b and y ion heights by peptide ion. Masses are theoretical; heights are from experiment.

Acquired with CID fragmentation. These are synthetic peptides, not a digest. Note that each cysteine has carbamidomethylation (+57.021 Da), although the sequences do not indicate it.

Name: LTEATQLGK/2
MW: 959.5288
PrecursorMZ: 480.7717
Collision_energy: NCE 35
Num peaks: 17
147.113 20 y1
204.134 310 y2
215.139 300 b2
317.218 150 y3
344.182 50 b3
373.706 80 y7^2
415.219 80 b4
424.230 130 y8^2
445.277 100 y4
516.266 40 b5
546.325 190 y5
617.362 260 y6
644.325 340 b6
746.404 999 y7
757.409 480 b7
814.430 80 b8
847.452 110 y8

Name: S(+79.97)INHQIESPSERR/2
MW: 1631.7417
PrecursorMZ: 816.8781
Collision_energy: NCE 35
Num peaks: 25
331.220 170 y2
430.715 20 y7^2
451.692 20 b7^2
460.263 10 y3
487.257 20 y8^2
532.192 30 b4
543.734 10 b9^2
547.295 20 y4
551.286 20 y9^2
619.815 320 y10^2
644.347 220 y5
651.772 10 b11^2
660.250 370 b5
676.837 679 y11^2
729.822 140 b12^2
731.379 430 y6
733.379 999 y12^2
773.334 80 b6
860.422 60 y7
902.377 260 b7
973.506 80 y8
989.409 40 b8
1101.565 60 y9
1302.536 50 b11
1458.637 50 b12

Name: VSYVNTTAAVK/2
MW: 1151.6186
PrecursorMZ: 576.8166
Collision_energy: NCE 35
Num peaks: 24
187.108 90 b2
245.155 30 y5^2
246.181 40 y2
295.679 150 y6^2
317.218 80 y3
350.171 160 b3
352.701 10 y7^2
388.255 100 y4
402.235 559 y8^2
449.239 250 b4
483.766 849 y9^2
489.303 200 y5
527.282 250 y10^2
563.282 170 b5
590.351 180 y6
664.330 70 b6
704.394 999 y7
765.378 30 b7
803.462 480 y8
836.415 40 b8
907.452 50 b9
966.525 599 y9
1006.520 100 b10
1053.557 130 y10

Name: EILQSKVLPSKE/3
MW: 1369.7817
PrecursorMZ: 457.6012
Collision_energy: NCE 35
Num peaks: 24
148.060 148 y1
230.624 851 y4^2
243.134 111 b2
276.155 407 y2
287.166 592 y5^2
336.700 148 y6^2
356.218 185 b3
363.187 370 y3
399.740 333 b7^2
400.747 444 y7^2
444.263 999 y8^2
460.240 333 y4
504.808 74 b9^2
508.293 481 y9^2
548.324 333 b10^2
564.835 370 y10^2
571.309 111 b5
573.324 629 y5
612.372 370 b11^2
621.377 111 y11^2
672.393 333 y6
699.404 74 b6
798.472 148 b7
800.488 74 y7

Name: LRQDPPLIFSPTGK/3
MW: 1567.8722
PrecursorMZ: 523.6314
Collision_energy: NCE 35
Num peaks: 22
305.669 20 b5^2
318.671 60 y6^2
354.195 210 b6^2
375.213 180 y7^2
398.251 20 b3
402.235 150 y4
410.737 509 b7^2
467.279 999 b8^2
480.282 80 y9^2
489.267 220 y5
513.278 110 b4
540.814 220 b9^2
584.330 40 b10^2
610.331 50 b5
636.335 699 y6
707.383 20 b6
728.401 10 y13^2
749.419 300 y7
820.468 220 b7
862.503 70 y8
933.552 40 b8
959.556 10 y9

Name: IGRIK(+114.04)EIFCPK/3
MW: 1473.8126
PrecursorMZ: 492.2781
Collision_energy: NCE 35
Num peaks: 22
244.166 60 y2
276.136 10 y4^2
327.214 90 b3
332.678 50 y5^2
341.722 300 b5^2
397.199 60 y6^2
404.196 100 y3
406.243 280 b6^2
440.298 110 b4
462.785 509 b7^2
518.268 140 y7^2
536.319 50 b8^2
551.265 490 y4
574.810 40 y8^2
616.334 110 b9^2
652.861 180 y9^2
664.349 270 y5
664.861 90 b10^2
681.372 999 y10^2
682.436 669 b5
793.391 230 y6
811.478 70 b6

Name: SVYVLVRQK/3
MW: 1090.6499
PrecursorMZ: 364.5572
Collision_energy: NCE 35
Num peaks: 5
187.108 90 b2
371.750 20 y6^2
453.282 999 y7^2
473.279 10 b8^2
502.816 20 y8^2

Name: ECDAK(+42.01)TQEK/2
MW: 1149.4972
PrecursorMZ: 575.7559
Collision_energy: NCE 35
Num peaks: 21
276.155 180 y2
290.081 40 b2
323.629 10 b5^2
338.187 10 y5^2
373.706 30 y6^2
404.214 160 y3
405.107 70 b3
431.219 80 y7^2
438.182 20 b7^2
476.145 140 b4
502.703 110 b8^2
505.262 999 y4
511.235 200 y8^2
646.250 50 b5
675.367 470 y5
746.404 160 y6
747.298 80 b6
861.431 310 y7
875.356 100 b7
1004.399 170 b8
1021.462 70 y8

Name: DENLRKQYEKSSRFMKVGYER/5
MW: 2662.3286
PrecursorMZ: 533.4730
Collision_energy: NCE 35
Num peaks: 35
175.119 77 y1
245.077 115 b2
304.162 77 y2
312.161 115 y5^2
359.120 77 b3
441.729 38 y7^2
442.733 115 b7^2
453.899 77 y11^3
464.569 38 b11^3
467.225 230 y3
472.204 77 b4
493.579 77 b12^3
496.598 269 y12^3
515.263 192 y8^2
524.246 692 y4
539.612 77 y13^3
545.613 77 b13^3
588.786 154 b9^2
593.313 115 y9^2
594.636 845 b14^3
623.315 423 y5
628.305 154 b5
636.830 307 y10^2
638.316 269 b15^3
652.833 77 b10^2
679.351 154 y16^3
680.346 154 y11^2
681.014 999 b16^3
714.037 77 b17^3
731.385 38 y17^3
744.393 115 y12^2
751.410 38 y6
756.400 154 b6
808.914 38 y13^2
890.446 38 y14^2

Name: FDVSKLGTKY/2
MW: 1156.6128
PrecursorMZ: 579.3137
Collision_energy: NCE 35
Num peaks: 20
182.081 310 y1
263.103 140 b2
310.176 30 y2
362.171 20 b3
398.732 20 y7^2
411.224 20 y3
424.729 10 b8^2
448.266 230 y8^2
449.203 10 b4
468.245 50 y4
488.777 829 b9^2
505.779 60 y9^2
690.382 30 b6
709.424 70 y6
747.404 10 b7
796.456 190 y7
848.451 50 b8
895.525 90 y8
976.546 999 b9
1010.552 20 y9